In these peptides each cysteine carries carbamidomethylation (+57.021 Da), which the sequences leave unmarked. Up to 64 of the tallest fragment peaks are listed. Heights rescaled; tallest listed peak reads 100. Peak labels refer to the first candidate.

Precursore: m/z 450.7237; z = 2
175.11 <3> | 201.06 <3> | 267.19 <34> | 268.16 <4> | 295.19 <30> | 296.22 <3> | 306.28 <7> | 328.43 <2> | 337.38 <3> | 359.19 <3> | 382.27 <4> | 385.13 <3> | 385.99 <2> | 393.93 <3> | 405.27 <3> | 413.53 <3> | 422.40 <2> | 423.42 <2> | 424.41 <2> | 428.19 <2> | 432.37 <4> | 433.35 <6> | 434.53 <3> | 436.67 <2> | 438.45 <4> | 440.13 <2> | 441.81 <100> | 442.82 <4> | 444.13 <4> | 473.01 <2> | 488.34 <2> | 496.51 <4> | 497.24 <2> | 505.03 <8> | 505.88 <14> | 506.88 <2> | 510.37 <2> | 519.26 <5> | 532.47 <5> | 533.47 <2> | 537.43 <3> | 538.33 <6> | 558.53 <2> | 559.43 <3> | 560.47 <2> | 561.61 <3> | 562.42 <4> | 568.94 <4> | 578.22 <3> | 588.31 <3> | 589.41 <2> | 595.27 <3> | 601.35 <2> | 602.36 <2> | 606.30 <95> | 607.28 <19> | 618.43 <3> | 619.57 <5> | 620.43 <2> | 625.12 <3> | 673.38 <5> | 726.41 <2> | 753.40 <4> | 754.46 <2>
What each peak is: 175.11 y1; 306.28 y2; 405.27 y3; 519.26 y4; 606.30 y5; 753.40 y6; 295.19 b2; 382.27 b3; 595.27 b5; 726.41 b6; 588.31 y5-H2O; 578.22 b5-NH3; 267.19 a2; 441.81 precursor-H2O^2; 607.28 y5 iso1; 754.46 y6 iso1
Putative IDs:
1) FFSNVMR - confident
Modified residues: none
Molecular formula: C41H61N11O10S
Precursor mass error: +0.5 ppm
Intensity explained: 67%
Backbone bonds with an ion: 6 of 6
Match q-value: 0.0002
Order taken from the database: none

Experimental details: Sample species: Magallana gigas. Proteins were digested with trypsin. Expect fragment mass errors of up to 0.5 m/z.